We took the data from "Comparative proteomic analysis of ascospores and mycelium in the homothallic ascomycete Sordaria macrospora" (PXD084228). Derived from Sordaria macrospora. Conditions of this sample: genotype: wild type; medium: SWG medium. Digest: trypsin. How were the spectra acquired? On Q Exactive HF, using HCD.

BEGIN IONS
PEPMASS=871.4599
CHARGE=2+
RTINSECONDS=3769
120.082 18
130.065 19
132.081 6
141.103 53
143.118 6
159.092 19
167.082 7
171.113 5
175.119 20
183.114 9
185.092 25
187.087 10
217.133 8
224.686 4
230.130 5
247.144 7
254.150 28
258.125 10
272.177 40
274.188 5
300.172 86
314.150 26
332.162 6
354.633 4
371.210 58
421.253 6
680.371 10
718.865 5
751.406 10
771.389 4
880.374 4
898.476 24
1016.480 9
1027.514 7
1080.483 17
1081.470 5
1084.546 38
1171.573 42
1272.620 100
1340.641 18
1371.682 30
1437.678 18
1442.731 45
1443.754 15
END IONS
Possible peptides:
1. LWAVTSGEFAGTTFVR: 0.90
Modified residues: none; Formula: C81H120N20O23; Monoisotopic mass: 1740.8835 Da; Cleavages seen: 12 of 15; Source protein: Bet v1-like protein (SMACR_00808, A0A8S8ZYQ9); Position in protein: 105-120; Order not shown by the fragments: L1-W2, G11-T13
Matched peaks: y1 = 175.119, y2 = 274.188, y3 = 421.253, y6 = 680.371, y7 = 751.406, y8 = 898.476, y9 = 1027.514, y10 = 1084.546, y11 = 1171.573, y12 = 1272.620, y13 = 1371.682, y14 = 1442.731, b2 = 300.172, b3 = 371.210, a2 = 272.177, AV-CO internal = 143.118, AV internal = 171.113, WA-CO internal = 230.130, FV internal = 247.144, WA internal = 258.125, imm. F = 120.082, imm. W = 159.092